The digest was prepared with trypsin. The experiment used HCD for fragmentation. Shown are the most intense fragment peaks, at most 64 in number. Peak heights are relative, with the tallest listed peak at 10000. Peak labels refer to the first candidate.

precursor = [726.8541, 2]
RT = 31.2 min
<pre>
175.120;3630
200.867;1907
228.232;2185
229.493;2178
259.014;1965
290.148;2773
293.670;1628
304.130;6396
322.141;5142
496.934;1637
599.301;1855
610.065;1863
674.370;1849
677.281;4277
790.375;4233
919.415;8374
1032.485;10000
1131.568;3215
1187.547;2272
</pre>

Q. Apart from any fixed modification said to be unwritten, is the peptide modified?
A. Nope.

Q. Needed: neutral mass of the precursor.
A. Mass (neutral) 1451.694 Da, computed as (m/z − 1.00728) × 2.

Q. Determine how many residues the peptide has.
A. Residues: 13.

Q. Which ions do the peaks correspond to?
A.
1032.485  y9
919.415  y8
304.130  b3-18
322.141  b3
677.281  y6
790.375  y7
175.120  y1
1131.568  y10
290.148  y2

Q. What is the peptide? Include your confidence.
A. SSFVLELNASDDR (99%)

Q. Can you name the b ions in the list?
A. b3.

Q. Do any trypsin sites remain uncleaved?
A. Missed sites: 0.

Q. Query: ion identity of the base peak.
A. The peak at m/z 1032.485 is assigned to y9, which represents the last 9 residues (LELNASDDR), charge 1+.